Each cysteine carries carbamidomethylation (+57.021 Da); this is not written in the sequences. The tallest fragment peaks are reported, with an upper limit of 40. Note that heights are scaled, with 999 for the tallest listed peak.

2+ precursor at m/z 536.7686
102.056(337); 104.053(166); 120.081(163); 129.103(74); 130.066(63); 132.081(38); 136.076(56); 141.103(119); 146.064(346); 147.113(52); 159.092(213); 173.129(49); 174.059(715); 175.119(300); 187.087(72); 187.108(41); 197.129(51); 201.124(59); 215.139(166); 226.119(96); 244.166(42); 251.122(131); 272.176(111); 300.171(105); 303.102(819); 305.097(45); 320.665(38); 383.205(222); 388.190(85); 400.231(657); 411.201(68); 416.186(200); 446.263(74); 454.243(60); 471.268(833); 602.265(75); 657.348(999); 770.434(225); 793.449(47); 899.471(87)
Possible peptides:
1. (ac)-MELWAPQR, 99%
Modified residues: acetylation on the N-terminus | Matched intensity: 83% | Backbone bonds with an ion: 6 of 7 | Protein: Protein transport protein Sec16B (SEC16B, Q96JE7) | Protein's organism: Homo sapiens | Precursor neutral mass: 1071.523 Da
Explained peaks:
102.056  imm. E
104.053  imm. M
146.064  a1+
159.092  imm. W
174.059  b1+
175.119  y1+
226.119  int PQ
272.176  int LW-CO
300.171  int LW
303.102  b2+
320.665  y5-NH3++
383.205  y3-NH3+
388.190  a3+
400.231  y3+
416.186  b3+
454.243  y4-NH3+
471.268  y4+
602.265  b4+
657.348  y5+
770.434  y6+
899.471  y7+

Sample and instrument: Source species: Homo sapiens. Experimental condition: method: Q Exactive, LC-MS/MS. Peptides were generated by digestion with trypsin. Ions fragmented via HCD.